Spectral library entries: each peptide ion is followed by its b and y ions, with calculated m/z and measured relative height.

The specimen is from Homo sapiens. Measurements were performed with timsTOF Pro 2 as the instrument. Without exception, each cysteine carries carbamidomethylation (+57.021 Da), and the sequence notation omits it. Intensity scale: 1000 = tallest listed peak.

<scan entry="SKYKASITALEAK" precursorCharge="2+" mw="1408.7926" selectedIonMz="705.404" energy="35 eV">
<mzs>218.150 347.193 379.198 531.314 578.330 632.361 665.362 778.446 832.477 903.515 950.531 1031.609 1063.615 1192.657 1194.673</mzs>
<intensities>724 213 681 1000 511 468 787 447 489 511 873 213 255 766 596</intensities>
<assignment>"y2" "y3" "b3" "y5" "b5" "y6" "b6" "b7" "y8" "y9" "b9" "y10" "b10" "b11" "y11"</assignment>
</scan>

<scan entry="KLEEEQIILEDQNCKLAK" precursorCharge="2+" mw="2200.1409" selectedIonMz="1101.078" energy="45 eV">
<mzs>459.329 500.271 861.461 870.457 1096.625 1105.531 1331.699</mzs>
<intensities>1000 420 284 420 494 346 309</intensities>
<assignment>"y4" "b4" "y7" "b7" "b9" "y9" "y11"</assignment>
</scan>

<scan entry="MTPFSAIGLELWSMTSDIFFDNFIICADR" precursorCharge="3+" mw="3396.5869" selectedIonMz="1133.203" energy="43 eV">
<mzs>521.214 562.264 634.298 709.332 747.382 894.450 918.475 1008.493 1047.518 1160.602 1270.589 1346.681 1417.657 1417.680 1530.741</mzs>
<intensities>716 239 1000 625 114 125 318 295 568 273 261 386 114 284 114</intensities>
<assignment>"y4" "y9++" "y5" "y11++" "y6" "y7" "b9" "y8" "b10" "b11" "y10" "b12" "y11" "y24++" "y12"</assignment>
</scan>

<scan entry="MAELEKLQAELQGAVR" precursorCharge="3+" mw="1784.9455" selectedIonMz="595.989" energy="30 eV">
<mzs>203.085 332.127 345.224 402.246 422.238 445.212 530.305 606.857 643.389 727.920 772.431 792.441 815.433 827.960 843.468 943.492 971.527 1084.611 1212.706 1341.749</mzs>
<intensities>776 129 412 247 235 271 424 259 529 494 282 1000 271 118 118 435 753 306 153 259</intensities>
<assignment>"b2" "b3" "y3" "y4" "y8++" "b4" "y5" "y11++" "y6" "y13++" "y7" "y14++" "b7" "y15++" "y8" "b8" "y9" "y10" "y11" "y12"</assignment>
</scan>

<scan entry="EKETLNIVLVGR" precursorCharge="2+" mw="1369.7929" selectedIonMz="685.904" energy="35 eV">
<mzs>258.145 387.187 444.293 543.361 601.319 656.445 770.488 883.572 984.620 1113.663 1139.667</mzs>
<intensities>655 379 655 1000 190 190 500 896 190 431 172</intensities>
<assignment>"b2" "b3" "y4" "y5" "b5" "y6" "y7" "y8" "y9" "y10" "b10"</assignment>
</scan>

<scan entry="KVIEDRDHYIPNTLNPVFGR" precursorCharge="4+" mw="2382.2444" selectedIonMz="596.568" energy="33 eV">
<mzs>379.209 497.259 575.330 578.791 635.333 689.373 740.881 1269.659</mzs>
<intensities>1000 235 216 784 216 902 471 529</intensities>
<assignment>"y3" "b8++" "y5" "b9++" "b10++" "y6" "b12++" "b10"</assignment>
</scan>

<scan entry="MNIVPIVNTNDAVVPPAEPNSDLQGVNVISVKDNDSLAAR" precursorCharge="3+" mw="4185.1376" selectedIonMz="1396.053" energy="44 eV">
<mzs>359.175 458.243 767.448 1156.596 1282.646 1353.688 1403.223 1480.783</mzs>
<intensities>763 491 169 169 491 1000 881 186</intensities>
<assignment>"b3" "b4" "b7" "y22++" "b12" "y26++" "y27++" "b14"</assignment>
</scan>

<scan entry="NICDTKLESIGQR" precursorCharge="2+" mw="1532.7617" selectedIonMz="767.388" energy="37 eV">
<mzs>360.199 473.283 503.192 560.315 604.240 689.358 802.442 845.419 930.537 974.461 1031.584 1146.611 1306.642</mzs>
<intensities>1000 323 809 574 676 794 162 632 309 162 412 427 309</intensities>
<assignment>"y3" "y4" "b4" "y5" "b5" "y6" "y7" "b7" "y8" "b8" "y9" "y10" "y11"</assignment>
</scan>

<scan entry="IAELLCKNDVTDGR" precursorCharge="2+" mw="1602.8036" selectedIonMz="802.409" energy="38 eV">
<mzs>314.171 427.255 448.215 540.339 547.283 1064.479 1156.603 1177.563 1372.678</mzs>
<intensities>775 1000 325 300 625 300 600 700 525</intensities>
<assignment>"b3" "b4" "y4" "b5" "y5" "y9" "b10" "y10" "b12"</assignment>
</scan>

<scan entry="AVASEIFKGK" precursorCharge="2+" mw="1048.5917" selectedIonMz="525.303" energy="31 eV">
<mzs>242.150 332.229 479.298 592.382 721.424 808.456 879.493</mzs>
<intensities>854 640 894 147 827 373 1000</intensities>
<assignment>"b3" "y3" "y4" "y5" "y6" "y7" "y8"</assignment>
</scan>

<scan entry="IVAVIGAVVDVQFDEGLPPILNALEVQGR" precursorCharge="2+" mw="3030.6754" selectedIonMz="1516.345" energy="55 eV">
<mzs>232.140 360.199 383.265 459.267 588.310 701.394 723.476 772.431 822.545 886.474 937.572 999.558 1036.640 1164.699 1209.695 1306.748 1476.853 1612.858</mzs>
<intensities>1000 269 590 756 628 141 500 449 526 346 141 372 295 128 167 641 128 667</intensities>
<assignment>"y2" "y3" "b4" "y4" "y5" "y6" "b8" "y7" "b9" "y8" "b10" "y9" "b11" "b12" "y11" "y12" "y14" "b16"</assignment>
</scan>

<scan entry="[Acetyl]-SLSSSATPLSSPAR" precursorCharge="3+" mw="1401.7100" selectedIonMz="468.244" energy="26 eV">
<mzs>243.134 517.273 630.357 676.315 773.368</mzs>
<intensities>755 175 983 386 1000</intensities>
<assignment>"b2" "y5" "y6" "b7" "b8"</assignment>
</scan>

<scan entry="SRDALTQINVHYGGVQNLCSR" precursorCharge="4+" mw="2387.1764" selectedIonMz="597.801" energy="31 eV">
<mzs>262.151 359.167 422.182 430.204 535.266 543.289 618.328 649.309 728.371 756.881 777.367 885.479 927.466 990.479 999.522</mzs>
<intensities>788 137 500 162 400 337 1000 262 500 575 312 137 125 288 125</intensities>
<assignment>"y2" "b3" "y3" "b4" "y4" "b5" "b11++" "y5" "b13++" "b14++" "y6" "b8" "b17++" "y9" "b9"</assignment>
</scan>